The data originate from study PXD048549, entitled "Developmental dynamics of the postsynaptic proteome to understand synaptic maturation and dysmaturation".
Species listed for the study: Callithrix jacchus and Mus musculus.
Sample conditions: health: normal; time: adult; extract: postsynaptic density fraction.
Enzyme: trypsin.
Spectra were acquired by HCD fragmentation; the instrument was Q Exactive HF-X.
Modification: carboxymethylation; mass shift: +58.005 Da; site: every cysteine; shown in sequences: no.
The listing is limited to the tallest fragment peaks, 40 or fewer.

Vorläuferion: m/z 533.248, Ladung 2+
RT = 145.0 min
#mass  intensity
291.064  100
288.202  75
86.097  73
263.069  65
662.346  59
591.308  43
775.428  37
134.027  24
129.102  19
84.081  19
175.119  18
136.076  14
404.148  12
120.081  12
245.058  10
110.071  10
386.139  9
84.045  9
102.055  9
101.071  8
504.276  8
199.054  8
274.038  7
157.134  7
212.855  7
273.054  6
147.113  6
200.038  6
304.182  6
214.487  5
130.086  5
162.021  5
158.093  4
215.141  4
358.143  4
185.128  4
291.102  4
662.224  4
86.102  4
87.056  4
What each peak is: 175.119 y1, 288.202 y2, 504.276 y4, 591.308 y5, 662.346 y6, 775.428 y7, 291.064 b2, 404.148 b3, 158.093 y1-NH3, 273.054 b2-H2O, 386.139 b3-H2O, 134.027 a1, 263.069 a2, 157.134 LA-CO internal, 185.128 LA internal, 84.045 imm E-H2O, 86.097 imm L/I, 102.055 imm E
Putative peptide: CELASTDLR
Conf.: 99%
Modifications: only the fixed ones; Monoisotopic mass: 1064.4808 Da; Explained intensity: 77%; Bond coverage: 6 of 8; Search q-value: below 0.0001; Protein: SH3-containing GRB2-like protein 3-interacting protein 1 (SGIP1, F7IRQ2); Residues: 761-769; Organism: Callithrix jacchus